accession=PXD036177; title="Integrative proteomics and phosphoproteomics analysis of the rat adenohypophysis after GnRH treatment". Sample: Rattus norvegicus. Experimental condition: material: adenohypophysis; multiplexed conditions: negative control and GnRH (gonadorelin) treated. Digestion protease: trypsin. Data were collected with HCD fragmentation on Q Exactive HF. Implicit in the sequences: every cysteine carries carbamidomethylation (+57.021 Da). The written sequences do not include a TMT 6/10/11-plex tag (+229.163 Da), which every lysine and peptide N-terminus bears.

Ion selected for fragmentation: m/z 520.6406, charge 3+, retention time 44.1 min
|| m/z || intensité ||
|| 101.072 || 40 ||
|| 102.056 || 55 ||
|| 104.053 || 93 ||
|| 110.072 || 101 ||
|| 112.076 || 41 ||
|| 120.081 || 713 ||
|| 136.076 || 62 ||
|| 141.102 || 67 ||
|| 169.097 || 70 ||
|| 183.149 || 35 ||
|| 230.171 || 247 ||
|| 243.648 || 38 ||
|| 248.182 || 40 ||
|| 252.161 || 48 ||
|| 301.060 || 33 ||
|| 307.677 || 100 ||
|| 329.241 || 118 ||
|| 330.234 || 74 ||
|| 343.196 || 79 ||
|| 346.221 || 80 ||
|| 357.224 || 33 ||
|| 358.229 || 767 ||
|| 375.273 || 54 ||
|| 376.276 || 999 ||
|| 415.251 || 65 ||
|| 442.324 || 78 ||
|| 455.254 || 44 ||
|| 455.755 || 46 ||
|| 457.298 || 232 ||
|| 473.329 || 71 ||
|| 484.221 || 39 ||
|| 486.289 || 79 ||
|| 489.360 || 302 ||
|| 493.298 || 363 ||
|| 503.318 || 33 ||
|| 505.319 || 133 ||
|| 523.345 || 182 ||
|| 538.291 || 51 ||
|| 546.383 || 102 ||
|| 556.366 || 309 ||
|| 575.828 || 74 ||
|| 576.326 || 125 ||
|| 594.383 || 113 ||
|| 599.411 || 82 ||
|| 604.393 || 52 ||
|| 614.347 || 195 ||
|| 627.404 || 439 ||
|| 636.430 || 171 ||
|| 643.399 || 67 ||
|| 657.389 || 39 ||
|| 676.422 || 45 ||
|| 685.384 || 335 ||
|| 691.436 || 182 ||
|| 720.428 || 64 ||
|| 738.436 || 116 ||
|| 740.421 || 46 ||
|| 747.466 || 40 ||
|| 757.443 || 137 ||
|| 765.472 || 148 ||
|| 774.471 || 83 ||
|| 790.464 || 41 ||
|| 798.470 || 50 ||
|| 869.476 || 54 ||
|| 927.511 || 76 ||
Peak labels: immonium Q 101.072, immonium M 104.053, immonium F 120.081, tag ion 230.171, b1 329.241, y4^2 346.221, y1 376.276, y6^2 455.254, y6^2 iso1 455.755, b2 457.298, int PSMPA 484.221, y2 523.345, y3 594.383, y4 691.436, b5-H2O 720.428, b5 738.436, b6 869.476
Likeliest peptide: VQPPSMPAFK
Match confidence: firm, 99%
Error: +3.4 ppm
Bond coverage: 8 of 9
Taxon: Rattus norvegicus
Measured neutral mass: 1558.900 Da